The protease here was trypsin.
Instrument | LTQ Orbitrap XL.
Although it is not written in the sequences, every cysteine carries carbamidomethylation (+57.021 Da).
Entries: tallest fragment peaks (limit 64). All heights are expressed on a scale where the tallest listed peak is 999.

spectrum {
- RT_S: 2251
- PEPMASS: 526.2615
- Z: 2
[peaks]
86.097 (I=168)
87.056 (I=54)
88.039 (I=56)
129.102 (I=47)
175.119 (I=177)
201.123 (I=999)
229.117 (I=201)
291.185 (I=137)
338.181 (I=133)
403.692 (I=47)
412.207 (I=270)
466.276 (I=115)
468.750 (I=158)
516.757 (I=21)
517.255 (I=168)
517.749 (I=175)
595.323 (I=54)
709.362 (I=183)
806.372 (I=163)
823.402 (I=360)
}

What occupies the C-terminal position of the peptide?
Arginine, symbol R.

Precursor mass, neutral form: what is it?
1050.508 Da, obtained as 2 × (m/z − 1.00728).

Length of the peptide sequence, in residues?
Residue count: 8.

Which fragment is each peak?
201.123: a2+; 823.402: y6+; 412.207: y6++; 229.117: b2+; 709.362: y5+; 175.119: y1+; 517.749: precursor-NH3++; 86.097: imm L/I; 517.255: precursor-H2O++; 806.372: y6-NH3+; 468.750: y7++; 338.181: y2+; 466.276: y3+; 88.039: a1+; 595.323: y4+; 87.056: imm N; 403.692: y6-NH3++

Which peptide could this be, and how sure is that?
DLNNEKYR
Estimated probability: 99%
Close rivals: none